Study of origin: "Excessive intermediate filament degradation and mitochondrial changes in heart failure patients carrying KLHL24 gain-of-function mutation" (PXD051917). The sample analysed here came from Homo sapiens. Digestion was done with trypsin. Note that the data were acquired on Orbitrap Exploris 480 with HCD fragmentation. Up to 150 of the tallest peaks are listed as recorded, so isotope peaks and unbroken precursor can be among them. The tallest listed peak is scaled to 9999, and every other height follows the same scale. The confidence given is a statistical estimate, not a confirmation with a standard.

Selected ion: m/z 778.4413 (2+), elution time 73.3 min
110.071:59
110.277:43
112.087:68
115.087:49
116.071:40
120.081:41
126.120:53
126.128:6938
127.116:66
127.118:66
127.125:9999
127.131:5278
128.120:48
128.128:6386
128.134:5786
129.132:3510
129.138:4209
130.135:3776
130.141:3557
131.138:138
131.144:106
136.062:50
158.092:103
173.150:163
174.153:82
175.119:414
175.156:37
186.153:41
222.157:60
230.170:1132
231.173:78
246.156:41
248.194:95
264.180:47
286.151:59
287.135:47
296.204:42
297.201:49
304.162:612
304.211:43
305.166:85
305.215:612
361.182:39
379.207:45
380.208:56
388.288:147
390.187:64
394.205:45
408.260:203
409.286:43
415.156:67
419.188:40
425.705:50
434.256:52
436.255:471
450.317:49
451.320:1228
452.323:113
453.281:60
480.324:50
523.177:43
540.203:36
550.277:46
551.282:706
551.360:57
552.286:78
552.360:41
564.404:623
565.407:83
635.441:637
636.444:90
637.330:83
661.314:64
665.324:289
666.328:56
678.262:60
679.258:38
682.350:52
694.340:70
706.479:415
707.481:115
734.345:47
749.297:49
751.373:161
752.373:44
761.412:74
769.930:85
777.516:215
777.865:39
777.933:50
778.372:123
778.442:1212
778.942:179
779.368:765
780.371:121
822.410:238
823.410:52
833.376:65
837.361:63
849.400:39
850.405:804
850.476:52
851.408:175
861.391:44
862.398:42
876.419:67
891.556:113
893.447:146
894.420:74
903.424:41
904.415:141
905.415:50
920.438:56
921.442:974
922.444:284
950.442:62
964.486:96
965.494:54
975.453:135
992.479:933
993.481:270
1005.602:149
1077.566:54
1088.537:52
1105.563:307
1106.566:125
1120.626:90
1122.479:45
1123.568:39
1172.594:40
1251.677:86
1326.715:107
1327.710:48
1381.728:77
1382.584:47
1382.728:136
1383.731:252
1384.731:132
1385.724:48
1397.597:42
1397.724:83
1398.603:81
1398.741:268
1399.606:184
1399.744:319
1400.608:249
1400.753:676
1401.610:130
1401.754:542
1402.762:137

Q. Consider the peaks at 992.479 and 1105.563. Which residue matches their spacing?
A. The gap is 113.084, which matches leucine or isoleucine (L/I), residue mass 113.084.

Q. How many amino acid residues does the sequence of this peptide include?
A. Number of residues: 9.

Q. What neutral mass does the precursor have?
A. 1554.868 Da, obtained as 2 × (m/z − 1.00728).

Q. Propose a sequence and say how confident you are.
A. [TMTpro]-MDNNAAAIK[TMTpro] 99%

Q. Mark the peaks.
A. 126.120 [reporter ion], 126.128 [reporter ion], 127.118 [reporter ion], 127.125 [reporter ion], 127.131 [reporter ion], 128.128 [reporter ion], 128.134 [reporter ion], 129.132 [reporter ion], 129.138 [reporter ion], 130.135 [reporter ion], 130.141 [reporter ion], 131.138 [reporter ion], 131.144 [reporter ion], 305.215 [intact tag], 408.260 [a(1)], 415.156 [int DNNA], 436.255 [b(1)], 451.320 [y(1)], 452.323 [y(1) M+1], 551.282 [b(2)], 552.286 [b(2) M+1], 564.404 [y(2)], 565.407 [y(2) M+1], 635.441 [y(3)], 636.444 [y(3) M+1], 637.330 [a(3)], 665.324 [b(3)], 666.328 [b(3) M+1], 706.479 [y(4)], 707.481 [y(4) M+1], 769.930 [p-17^2], 778.442 [p^2], 778.942 [p^2 M+1], 822.410 [a(5)], 823.410 [a(5) M+1], 833.376 [b(5)-17], 850.405 [b(5)], 851.408 [b(5) M+1], 891.556 [y(6)], 893.447 [a(6)], 903.424 [b(6)-18], 904.415 [b(6)-17], 905.415 [b(6)-17 M+1], 921.442 [b(6)], 922.444 [b(6) M+1], 964.486 [a(7)], 965.494 [a(7) M+1], 975.453 [b(7)-17], 992.479 [b(7)], 993.481 [b(7) M+1], 1005.602 [y(7)], 1077.566 [a(8)], 1088.537 [b(8)-17], 1105.563 [b(8)], 1106.566 [b(8) M+1], 1120.626 [y(8)]
Apparently also in the isolation window: [TMTpro]-EMEAELEDER, charge 2, m/z 777.87; its peaks: 175.119 [y(1)], 304.162 [y(2)], 419.188 [y(3)], 661.314 [y(5)], 694.340 [b(3)], 861.391 [y(7)], 894.420 [b(5)]